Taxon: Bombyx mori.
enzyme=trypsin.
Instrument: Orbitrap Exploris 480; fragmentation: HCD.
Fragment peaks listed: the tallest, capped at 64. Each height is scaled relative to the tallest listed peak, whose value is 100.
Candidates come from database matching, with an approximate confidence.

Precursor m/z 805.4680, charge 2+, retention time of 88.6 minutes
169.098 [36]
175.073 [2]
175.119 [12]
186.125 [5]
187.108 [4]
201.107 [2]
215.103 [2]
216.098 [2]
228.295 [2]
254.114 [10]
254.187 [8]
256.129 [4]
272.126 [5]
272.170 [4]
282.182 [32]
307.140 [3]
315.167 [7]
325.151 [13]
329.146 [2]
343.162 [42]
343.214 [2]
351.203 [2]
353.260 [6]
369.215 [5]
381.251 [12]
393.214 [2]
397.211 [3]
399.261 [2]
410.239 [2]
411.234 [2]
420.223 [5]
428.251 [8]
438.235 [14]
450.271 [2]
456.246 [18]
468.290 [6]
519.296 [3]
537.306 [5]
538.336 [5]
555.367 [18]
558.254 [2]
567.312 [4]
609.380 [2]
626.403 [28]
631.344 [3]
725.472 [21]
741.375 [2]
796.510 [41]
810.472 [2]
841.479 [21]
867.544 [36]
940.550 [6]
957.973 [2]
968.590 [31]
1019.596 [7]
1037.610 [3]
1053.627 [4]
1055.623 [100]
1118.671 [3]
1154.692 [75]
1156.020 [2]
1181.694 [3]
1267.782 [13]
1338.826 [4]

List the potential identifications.
SSPAIVSTAAVAPIAVR
Estimated confidence: 99%

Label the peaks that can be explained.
{"y11": 1055.62, "y12": 1154.69, "b4": 343.16, "y8": 796.51, "y9": 867.54, "int(PA)": 169.10, "int(PAI)": 282.18, "y10": 968.59, "y6": 626.40, "y7": 725.47, "y5": 555.37, "b5": 456.25, "b5-18": 438.24, "b4-18": 325.15, "y13": 1267.78, "y1": 175.12, "int(PAIV)": 381.25, "b3-18": 254.11, "a5": 428.25, "a4": 315.17, "y5-17": 538.34, "b3": 272.13, "int(SPAI)": 369.22, "b6-18": 537.31, "y14": 1338.83, "int(SPA)": 256.13, "int(VS)": 187.11, "y11-18": 1037.61, "y6-17": 609.38, "b2": 175.07}

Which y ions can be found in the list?
y1, y5, y6, y7, y8, y9, y10, y11, y12, y13 and y14.

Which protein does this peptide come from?
Putative cuticle protein (BmorCPH16, C0H6H2), residues 51 to 67.